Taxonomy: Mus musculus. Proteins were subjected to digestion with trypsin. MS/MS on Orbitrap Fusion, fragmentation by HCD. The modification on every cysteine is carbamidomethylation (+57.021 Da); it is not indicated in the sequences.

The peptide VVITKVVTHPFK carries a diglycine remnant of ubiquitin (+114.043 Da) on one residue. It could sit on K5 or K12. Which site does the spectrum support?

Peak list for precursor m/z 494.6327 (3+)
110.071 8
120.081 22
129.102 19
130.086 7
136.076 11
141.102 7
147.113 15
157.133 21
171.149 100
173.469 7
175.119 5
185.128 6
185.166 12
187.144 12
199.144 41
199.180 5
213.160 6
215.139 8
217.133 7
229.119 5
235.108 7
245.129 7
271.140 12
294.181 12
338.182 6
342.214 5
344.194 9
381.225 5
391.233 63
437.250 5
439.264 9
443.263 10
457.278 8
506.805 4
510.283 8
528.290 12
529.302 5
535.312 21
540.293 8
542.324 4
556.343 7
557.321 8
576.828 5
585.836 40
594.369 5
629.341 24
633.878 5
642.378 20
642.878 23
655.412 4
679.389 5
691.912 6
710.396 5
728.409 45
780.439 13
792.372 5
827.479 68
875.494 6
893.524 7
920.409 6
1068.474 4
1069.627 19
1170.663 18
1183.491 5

The ions y3 at 391.233, y6 at 728.409 and y7 at 827.479 fit K5 and not K12. Site: K5. Peptide: VVITK(+114.04)VVTHPFK.

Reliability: 0.99
Ions assigned: Imm-H 110.07 | Imm-F 120.08 | y1-H2O 129.10 | y1-NH3 130.09 | y1 147.11 | a2 171.15 | internal-VI-CO 185.17 | internal-IT-CO 187.14 | b2 199.14 | internal-VI 213.16 | internal-IT 215.14 | internal-PF-CO 217.13 | internal-PF 245.13 | y2 294.18 | internal-VTH 338.18 | internal-K(+114.04)V 342.21 | internal-TK(+114.04) 344.19 | y3 391.23 | internal-VVTH 437.25 | internal-ITK(+114.04)-H2O 439.26 | internal-TK(+114.04)V 443.26 | internal-ITK(+114.04) 457.28 | y4-H2O 510.28 | y4 528.29 | y8^2 535.31 | internal-VITK(+114.04) 556.34 | y9-H2O^2 576.83 | y9^2 585.84 | y5 629.34 | y10^2 642.38 | y10^2 13C 642.88 | b5 655.41 | y11^2 691.91 | y6-H2O 710.40 | y6 728.41 | y7 827.48 | y9 1170.66